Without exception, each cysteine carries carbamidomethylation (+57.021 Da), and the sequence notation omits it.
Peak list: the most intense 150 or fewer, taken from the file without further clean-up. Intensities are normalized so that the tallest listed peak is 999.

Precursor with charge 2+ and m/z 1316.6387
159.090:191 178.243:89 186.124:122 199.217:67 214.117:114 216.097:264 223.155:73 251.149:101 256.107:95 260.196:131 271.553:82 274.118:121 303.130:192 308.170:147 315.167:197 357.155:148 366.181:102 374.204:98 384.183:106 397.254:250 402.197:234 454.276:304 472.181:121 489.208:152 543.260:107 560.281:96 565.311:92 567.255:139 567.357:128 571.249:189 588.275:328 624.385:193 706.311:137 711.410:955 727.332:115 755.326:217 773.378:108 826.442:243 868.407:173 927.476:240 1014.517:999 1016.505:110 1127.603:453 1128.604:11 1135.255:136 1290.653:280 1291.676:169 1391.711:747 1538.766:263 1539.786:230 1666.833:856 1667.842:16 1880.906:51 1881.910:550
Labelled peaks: 159.090 = W immonium | 186.124 = int NV-28 | 214.117 = int NV | 216.097 = int TN | 223.155 = int HI-28 | 251.149 = int HI | 256.107 = b2-18 | 260.196 = y2 | 274.118 = b2 | 303.130 = int STN | 308.170 = int LGH | 315.167 = int TNV | 357.155 = b3-18 | 397.254 = y3 | 402.197 = int STNV | 454.276 = y4 | 472.181 = b4-17 | 489.208 = b4 | 560.281 = a5 | 567.357 = y5 | 571.249 = b5-17 | 588.275 = b5 | 624.385 = y6 | 711.410 = y7 | 826.442 = y8 | 927.476 = y9 | 1014.517 = y10 | 1127.603 = y11 | 1128.604 = y11 isotope | 1290.653 = y12 | 1391.711 = y13 | 1538.766 = y14 | 1666.833 = y16 | 1667.842 = y16 isotope | 1881.910 = y18
Leading candidate: WSTNVYSQGAFTYISTDSGLGHIK (confidence 99%)
Formula: C119H174N30O38
Calculated monoisotopic mass: 2631.2605 Da
Error: +0.9 ppm
Explained intensity: 80%
Bonds covered: 18 of 23
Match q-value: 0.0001
Source protein: Amine oxidase domain-containing protein (g.28406, A0A1B6GBZ3)
Position in protein: 467-490
Measured neutral mass: 2631.263 Da

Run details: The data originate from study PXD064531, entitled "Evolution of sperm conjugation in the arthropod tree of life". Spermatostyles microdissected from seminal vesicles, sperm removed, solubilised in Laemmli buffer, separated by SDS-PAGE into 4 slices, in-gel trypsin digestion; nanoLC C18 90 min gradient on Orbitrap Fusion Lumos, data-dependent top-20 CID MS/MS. Sample details: organism: Cuerna striata; material: spermatostyles (pooled from several males); extract: SDS-PAGE gel slice, in-gel tryptic digest; fraction: gel slice 3. Peptides were generated by digestion with trypsin. Acquisition instrument: Orbitrap Fusion Lumos.